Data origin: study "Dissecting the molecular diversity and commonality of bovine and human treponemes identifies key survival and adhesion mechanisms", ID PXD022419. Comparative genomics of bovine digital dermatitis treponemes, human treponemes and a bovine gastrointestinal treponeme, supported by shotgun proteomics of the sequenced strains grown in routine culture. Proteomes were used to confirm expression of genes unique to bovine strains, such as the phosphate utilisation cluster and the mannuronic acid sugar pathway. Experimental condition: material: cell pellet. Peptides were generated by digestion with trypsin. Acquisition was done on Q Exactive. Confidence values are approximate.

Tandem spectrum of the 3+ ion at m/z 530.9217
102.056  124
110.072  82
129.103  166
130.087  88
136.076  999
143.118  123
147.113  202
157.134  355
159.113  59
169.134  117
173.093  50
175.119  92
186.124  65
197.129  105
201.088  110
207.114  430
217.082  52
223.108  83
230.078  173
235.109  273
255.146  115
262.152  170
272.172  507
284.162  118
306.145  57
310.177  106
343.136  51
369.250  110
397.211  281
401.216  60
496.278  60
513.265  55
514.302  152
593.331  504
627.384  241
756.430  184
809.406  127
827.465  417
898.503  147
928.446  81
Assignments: 175.12: y1+ +R; 262.15: y2+ +S; 928.45: y7+; 143.12: a2+; 136.08: imm(Y)
Possible identities: {"GLVYDDPYKYDSR": "90%"}
Mods: none
Formula: C72H103N17O24
Calculated mass: 1589.7362 Da
Mass error: +4.4 ppm
Matched intensity: 20%
Source protein: Uncharacterized protein (HMPREF9195_01999, A0AA87TE66)
Residues: 52-64
Likely also present: YAAEILEPR, charge 2, m/z 531.29; its peaks: 235.11: b2+; 272.17: y2+; 306.15: b3+; 401.22: y3+; 514.30: y4+; 627.38: y5+; 756.43: y6+; 827.47: y7+; 898.50: y8+